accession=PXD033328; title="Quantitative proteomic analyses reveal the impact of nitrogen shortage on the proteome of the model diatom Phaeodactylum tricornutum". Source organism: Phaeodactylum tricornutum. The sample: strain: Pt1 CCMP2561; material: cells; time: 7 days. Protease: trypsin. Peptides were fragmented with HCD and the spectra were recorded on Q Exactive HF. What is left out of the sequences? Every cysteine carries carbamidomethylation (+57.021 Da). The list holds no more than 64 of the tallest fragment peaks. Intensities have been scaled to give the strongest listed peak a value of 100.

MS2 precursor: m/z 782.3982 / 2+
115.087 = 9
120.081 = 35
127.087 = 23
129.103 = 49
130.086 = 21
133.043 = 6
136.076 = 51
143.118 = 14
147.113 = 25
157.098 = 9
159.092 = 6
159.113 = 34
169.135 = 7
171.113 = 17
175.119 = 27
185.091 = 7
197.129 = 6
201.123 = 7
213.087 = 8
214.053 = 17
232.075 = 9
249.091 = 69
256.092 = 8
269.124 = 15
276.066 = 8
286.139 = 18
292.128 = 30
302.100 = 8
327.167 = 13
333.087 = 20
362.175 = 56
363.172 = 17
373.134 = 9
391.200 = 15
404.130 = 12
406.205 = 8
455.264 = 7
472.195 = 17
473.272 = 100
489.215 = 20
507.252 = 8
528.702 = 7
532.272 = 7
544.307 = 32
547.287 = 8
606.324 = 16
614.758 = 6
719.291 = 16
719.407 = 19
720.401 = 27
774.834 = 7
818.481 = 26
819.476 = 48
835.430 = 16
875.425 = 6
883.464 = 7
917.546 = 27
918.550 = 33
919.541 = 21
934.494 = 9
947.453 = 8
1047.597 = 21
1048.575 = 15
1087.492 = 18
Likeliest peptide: ACDGILVYQAPGTAK
Match probability: 0.99
Alternatives: -
Formula: C68H110N18O22S | Theoretical neutral mass: 1562.7763 Da | Matched intensity: 35% | Cleavages seen: 8 of 14 | From protein: PsbP C-terminal domain-containing protein (PTTT1_LOCUS26453, A0A8J9S6I7) | Location: 167-181 | Organism: Phaeodactylum tricornutum | Order not fixed by the main ion series: A1-C2, D3-G4, Y8-Q9, P11-A14
Ions assigned: 129.10 y1-H2O | 130.09 y1-NH3 | 133.04 imm(C(cam)) | 136.08 imm(Y) | 147.11 y1 | 201.12 y2-NH3 | 232.08 b2 | 286.14 int(DGI) | 327.17 int(APGT) | 333.09 int(CDG) | 391.20 int(VYQ) | 404.13 b4 | 455.26 y5-H2O | 473.27 y5 | 544.31 y6 | 835.43 y8 | 934.49 y9 | 1047.60 y10